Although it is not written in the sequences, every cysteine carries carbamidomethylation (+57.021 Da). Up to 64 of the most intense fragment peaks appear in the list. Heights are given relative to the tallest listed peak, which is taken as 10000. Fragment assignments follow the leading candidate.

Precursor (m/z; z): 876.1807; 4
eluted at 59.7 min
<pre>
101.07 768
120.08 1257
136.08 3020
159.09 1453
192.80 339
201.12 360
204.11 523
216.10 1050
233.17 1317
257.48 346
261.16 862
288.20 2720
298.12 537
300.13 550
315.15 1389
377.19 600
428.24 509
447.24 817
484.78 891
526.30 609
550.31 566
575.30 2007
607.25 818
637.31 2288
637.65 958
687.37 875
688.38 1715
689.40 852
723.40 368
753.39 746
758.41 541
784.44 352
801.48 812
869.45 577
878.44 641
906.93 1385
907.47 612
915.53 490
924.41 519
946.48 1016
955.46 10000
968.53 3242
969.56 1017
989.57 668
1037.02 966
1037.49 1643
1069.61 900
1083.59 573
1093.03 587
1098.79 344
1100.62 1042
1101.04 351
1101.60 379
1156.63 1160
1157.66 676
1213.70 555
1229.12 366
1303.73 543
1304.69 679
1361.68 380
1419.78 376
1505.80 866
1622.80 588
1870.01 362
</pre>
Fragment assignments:
288.20,y2 +LR
550.31,y4 +FD
968.53,y8
484.78,y8++
1156.63,y10 +ST
906.93,y16++
955.46,y17++ +P
637.31,y17+++
1101.04,y19++ +QY
261.16,b2 +LF
447.24,b3 +W
575.30,b4 +Q
688.38,b5 +I
784.44,b6-NH3
233.17,a2
201.12,int(LS)
216.10,int(SQ)
315.15,int(WQ)
101.07,imm(Q)
120.08,imm(F)
136.08,imm(Y)
159.09,imm(W)
Suggested sequence: LFWQILN(+0.98)GQLSQYPGSYSDFSTPLAHFDLR, likely, 70%; alternatively LFWQILNGQ(+0.98)LSQYPGSYSDFSTPLAHFDLR, unlikely, 10%; alternatively LFWQILNGQLSQYPGSYSDFSTPLAHFDLR as its M+1 isotope, unlikely, 5%; alternatively anything else, unlikely, 15%
Protein match: Thyroglobulin (TG, P01266) | Measured neutral mass: 3500.694 Da

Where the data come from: Source organism: Homo sapiens. How were the ions fragmented? By HCD.